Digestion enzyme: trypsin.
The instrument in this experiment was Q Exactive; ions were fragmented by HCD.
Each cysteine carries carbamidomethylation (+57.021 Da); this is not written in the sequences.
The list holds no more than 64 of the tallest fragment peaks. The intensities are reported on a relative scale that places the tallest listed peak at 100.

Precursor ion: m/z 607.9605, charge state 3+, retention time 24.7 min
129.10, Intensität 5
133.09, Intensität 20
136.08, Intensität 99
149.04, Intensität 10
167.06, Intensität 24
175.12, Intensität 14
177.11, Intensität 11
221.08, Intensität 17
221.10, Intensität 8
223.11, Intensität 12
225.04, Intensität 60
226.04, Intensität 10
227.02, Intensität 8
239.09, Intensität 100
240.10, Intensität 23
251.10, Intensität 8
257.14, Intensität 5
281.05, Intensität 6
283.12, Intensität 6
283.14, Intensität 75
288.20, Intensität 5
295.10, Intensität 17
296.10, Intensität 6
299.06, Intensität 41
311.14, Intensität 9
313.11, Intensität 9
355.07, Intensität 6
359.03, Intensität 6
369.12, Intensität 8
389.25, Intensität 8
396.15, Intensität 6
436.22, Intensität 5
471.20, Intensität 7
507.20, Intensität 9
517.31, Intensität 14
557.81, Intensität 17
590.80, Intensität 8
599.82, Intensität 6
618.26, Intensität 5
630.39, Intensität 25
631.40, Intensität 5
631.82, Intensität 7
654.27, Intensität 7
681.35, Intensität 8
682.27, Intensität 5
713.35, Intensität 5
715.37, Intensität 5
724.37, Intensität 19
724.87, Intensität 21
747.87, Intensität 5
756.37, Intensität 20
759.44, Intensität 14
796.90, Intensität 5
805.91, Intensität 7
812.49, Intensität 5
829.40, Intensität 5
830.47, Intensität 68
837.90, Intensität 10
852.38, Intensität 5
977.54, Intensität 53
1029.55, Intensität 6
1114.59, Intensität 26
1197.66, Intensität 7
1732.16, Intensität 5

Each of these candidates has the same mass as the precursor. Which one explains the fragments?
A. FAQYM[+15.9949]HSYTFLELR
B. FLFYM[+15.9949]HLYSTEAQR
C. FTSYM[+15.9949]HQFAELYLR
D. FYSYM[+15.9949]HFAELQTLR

D, that is, FYSYM[+15.9949]HFAELQTLR. Matched b and y ion counts: 3 for A, 2 for B, 3 for C and 13 for D.

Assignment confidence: high, 99%
Annotated peaks:
* 175.12 = y1
* 288.20 = y2
* 389.25 = y3
* 517.31 = y4
* 630.39 = y5
* 759.44 = y6
* 830.47 = y7
* 977.54 = y8
* 1114.59 = y9
* 557.81 = y9^2
* 756.37 = y12^2
* 837.90 = y13^2
* 311.14 = b2
* 724.37 = y12-CH4SO^2
* 283.14 = a2
* 223.11 = int YS-CO
* 251.10 = int YS
* 136.08 = imm. Y
* 724.87 = y12-CH4SO^2 13C